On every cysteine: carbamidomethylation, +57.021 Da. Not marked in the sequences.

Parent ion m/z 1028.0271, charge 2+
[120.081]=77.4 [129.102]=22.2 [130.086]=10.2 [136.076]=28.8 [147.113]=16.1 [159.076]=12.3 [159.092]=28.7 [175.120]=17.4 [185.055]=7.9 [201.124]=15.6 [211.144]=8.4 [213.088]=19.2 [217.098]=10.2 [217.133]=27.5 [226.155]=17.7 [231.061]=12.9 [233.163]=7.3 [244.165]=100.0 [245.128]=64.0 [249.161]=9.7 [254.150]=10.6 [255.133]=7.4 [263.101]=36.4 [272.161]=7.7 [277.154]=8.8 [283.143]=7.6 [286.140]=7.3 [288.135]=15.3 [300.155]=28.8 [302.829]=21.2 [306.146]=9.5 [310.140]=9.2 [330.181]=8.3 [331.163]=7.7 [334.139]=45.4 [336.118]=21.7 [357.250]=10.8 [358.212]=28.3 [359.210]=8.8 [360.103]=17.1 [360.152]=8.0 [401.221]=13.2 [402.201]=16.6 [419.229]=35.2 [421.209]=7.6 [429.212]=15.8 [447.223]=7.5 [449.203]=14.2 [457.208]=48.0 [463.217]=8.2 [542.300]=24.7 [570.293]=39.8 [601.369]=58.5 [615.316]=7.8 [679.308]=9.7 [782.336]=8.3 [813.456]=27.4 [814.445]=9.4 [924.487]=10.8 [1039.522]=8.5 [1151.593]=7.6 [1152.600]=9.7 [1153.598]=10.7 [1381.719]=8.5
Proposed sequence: FN[Deamidated]AIYGDIFTVPDPFIPK
Estimated confidence: 98%
Alternative assignments: none close
PTMs: deamidation on N2
Calculated mass: 2054.0401 Da
Mass error: -0.2 ppm
Intensity explained: 59%
Cleavages seen: 9 of 17
Protein match: Tryptophan--tRNA ligase (trpS, B4F0B6)
Residues: 172-189
Species: Proteus mirabilis
Fragment ions:
120.081  imm F
129.102  y1-H2O
130.086  y1-NH3
136.076  imm Y
147.113  y1
226.155  y2-H2O
244.165  y2
263.101  b2
286.140  GDI internal
300.155  N[Deamidated]AI internal
306.146  a3
310.140  PDP internal
334.139  b3
336.118  YGD internal
357.250  y3
358.212  PFI internal
360.152  DPF internal
419.229  a4
429.212  b4-H2O
447.223  b4
449.203  IYGD internal
457.208  PDPF internal
463.217  N[Deamidated]AIY internal
570.293  PDPFI internal
601.369  y5
782.336  b7
813.456  y7

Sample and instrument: Species in the dataset: Candida albicans and Proteus mirabilis HI4320. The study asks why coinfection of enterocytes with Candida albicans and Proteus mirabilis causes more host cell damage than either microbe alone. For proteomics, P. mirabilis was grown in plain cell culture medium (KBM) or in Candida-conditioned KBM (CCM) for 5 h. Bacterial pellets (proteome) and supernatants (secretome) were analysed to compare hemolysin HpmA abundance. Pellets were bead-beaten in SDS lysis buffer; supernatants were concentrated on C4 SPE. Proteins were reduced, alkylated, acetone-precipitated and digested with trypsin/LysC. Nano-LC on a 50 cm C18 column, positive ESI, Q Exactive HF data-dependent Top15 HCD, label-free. Experimental condition: strain: HI4320; medium: KBM cell culture medium; treatment: none (unconditioned medium); time: 5 h. The proteins were cleaved with trypsin. The instrument used was Q Exactive HF.